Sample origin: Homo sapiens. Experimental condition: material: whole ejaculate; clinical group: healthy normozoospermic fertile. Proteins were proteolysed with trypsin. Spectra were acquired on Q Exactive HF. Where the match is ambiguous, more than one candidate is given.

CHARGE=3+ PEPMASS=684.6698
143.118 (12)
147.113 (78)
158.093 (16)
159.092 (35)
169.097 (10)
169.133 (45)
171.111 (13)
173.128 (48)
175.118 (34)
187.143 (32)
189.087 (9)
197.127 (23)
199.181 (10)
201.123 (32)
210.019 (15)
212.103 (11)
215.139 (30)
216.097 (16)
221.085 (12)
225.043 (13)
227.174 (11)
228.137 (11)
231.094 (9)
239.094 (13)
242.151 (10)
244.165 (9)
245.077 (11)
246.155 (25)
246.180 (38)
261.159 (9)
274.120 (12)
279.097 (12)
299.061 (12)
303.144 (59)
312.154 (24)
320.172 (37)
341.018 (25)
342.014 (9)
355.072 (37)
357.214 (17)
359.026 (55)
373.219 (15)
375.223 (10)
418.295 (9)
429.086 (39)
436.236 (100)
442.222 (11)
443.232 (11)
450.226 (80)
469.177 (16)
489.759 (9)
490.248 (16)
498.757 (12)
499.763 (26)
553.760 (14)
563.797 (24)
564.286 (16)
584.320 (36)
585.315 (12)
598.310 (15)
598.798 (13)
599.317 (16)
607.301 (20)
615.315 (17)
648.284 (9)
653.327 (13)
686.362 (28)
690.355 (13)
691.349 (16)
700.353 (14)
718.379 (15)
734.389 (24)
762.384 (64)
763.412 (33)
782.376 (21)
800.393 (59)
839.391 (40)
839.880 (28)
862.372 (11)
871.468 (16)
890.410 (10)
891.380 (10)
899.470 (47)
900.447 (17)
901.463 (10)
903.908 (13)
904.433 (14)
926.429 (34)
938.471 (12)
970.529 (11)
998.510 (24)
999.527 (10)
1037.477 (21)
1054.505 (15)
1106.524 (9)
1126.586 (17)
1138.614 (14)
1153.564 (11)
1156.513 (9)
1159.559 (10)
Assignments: b7++ = 450.226, y1 = 147.113, b6 = 762.384, b2-NH3 = 303.144, b7 = 899.470, y6 = 839.391, y2 = 246.180, b2 = 320.172, immonium W = 159.092, y7 = 926.429, b8++ = 499.763, b8 = 998.510, b9++ = 563.797, y8-NH3 = 1037.477, b10++ = 607.301, b5 = 615.315, y3-H2O = 357.214, b9 = 1126.586, b11-H2O++ = 691.349, y4 = 490.248, b10-H2O++ = 598.310, b11++ = 700.353, b14++ = 903.908, b10-NH3++ = 598.798, y5 = 653.327, y9 = 1153.564, internal PPTF = 443.232, a8 = 970.529, y3 = 375.223
Best match: YRPPTFHVQSWYDEVK
ID confidence: 0.99
Modifications: none
Formula: C97H134N24O26
Precursor error: -1.2 ppm
Explained intensity: 37%
From protein: Cysteine-rich secretory protein LCCL domain-containing 1 (CRISPLD1, Q9H336)
Location: 127-142
Taxon: Homo sapiens
Precursor neutral mass: 2050.988 Da